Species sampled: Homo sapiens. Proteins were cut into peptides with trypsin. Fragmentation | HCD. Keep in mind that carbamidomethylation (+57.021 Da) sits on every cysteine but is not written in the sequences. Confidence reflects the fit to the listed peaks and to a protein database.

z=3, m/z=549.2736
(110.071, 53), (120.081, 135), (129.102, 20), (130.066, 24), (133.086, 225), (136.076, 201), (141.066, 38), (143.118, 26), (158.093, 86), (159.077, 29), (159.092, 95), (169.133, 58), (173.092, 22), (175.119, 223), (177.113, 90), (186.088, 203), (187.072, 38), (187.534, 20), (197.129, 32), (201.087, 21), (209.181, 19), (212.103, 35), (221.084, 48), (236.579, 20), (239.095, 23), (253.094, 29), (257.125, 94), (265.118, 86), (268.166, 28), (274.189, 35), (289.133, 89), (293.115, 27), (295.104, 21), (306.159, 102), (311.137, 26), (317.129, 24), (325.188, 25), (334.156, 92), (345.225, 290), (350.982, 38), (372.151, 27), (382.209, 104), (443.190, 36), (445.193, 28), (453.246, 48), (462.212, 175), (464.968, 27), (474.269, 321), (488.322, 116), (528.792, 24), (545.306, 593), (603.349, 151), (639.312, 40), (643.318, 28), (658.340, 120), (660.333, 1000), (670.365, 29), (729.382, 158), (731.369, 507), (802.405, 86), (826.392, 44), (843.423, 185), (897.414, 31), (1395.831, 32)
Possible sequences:
1) WFQPVANAADAEAVR as its M+1 isotope [high, 90%]
PTMs: none; Elemental formula: C74H109N21O22; Monoisotopic mass: 1643.8056 Da; Explained intensity: 75%; Cleavages seen: 12 of 14; Protein match: Insulin receptor substrate 4 (IRS4, O14654); Residues: 1162-1176; Organism: Homo sapiens; Precursor neutral mass: 1644.799 Da (M+1 peak)
Peak identities:
imm(F) 120.081
y1-NH3+ 158.093
internal AD-CO 159.077
imm(W) 159.092
internal PV-CO 169.133
internal AE-CO 173.092
y1+ 175.119
internal AN 186.088
internal AD 187.072
internal PV 197.129
internal AE 201.087
internal ANA 257.125
internal PVA 268.166
y2+ 274.189
a2+ 306.159
internal QPV 325.188
b2+ 334.156
y3+ 345.225
internal NAAD 372.151
internal PVAN 382.209
b3-NH3+ 445.193
internal PVANA 453.246
b3+ 462.212
y4+ 474.269
y5+ 545.306
b5+ 658.340
y6+ 660.333
b6+ 729.382
y7+ 731.369
y8+ 802.405
b7-NH3+ 826.392
b7+ 843.423
b8-NH3+ 897.414